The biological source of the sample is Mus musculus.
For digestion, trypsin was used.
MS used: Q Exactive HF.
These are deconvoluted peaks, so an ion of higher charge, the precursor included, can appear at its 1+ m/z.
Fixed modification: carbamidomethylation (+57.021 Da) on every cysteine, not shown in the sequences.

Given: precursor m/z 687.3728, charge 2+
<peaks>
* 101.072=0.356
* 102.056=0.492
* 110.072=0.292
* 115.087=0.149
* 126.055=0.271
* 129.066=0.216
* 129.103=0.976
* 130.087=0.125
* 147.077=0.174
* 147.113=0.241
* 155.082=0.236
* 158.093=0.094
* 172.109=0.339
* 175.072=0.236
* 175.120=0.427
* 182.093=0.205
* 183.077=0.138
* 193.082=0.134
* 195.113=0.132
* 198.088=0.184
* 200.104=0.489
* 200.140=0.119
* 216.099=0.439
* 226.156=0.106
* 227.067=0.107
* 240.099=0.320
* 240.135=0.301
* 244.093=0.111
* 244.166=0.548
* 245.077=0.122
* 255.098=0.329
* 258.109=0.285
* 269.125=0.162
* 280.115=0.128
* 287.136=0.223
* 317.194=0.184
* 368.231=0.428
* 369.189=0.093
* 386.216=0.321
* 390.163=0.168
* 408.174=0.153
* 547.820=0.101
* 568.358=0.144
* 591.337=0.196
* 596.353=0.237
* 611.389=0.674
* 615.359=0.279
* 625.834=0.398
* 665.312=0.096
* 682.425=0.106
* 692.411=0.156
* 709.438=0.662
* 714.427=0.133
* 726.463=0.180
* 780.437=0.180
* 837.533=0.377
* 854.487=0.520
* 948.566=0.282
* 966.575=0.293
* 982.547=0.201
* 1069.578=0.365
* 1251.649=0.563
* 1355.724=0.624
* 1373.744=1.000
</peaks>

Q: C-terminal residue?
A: Serine (S)

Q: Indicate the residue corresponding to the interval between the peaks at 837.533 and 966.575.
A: Delta = 129.042; match: glutamate (E) (residue mass 129.043).

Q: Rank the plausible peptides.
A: QTRPILKEQSSS, 99%

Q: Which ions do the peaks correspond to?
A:
- 1373.744: p
- 709.438: b6
- 102.056: immonium E
- 837.533: b7
- 101.072: a1
- 386.216: b3
- 966.575: b8
- 948.566: b8-H2O
- 596.353: b5
- 175.072: y2-H2O
- 591.337: b10(2+)
- 390.163: y4-H2O
- 692.411: b6-NH3
- 408.174: y4
- 568.358: a5
- 193.082: y2
- 280.115: y3
- 547.820: b9(2+)
- 665.312: y6
- 369.189: b3-NH3

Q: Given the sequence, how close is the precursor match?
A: We calculate m/z 687.3728, so the error is 0.0 ppm.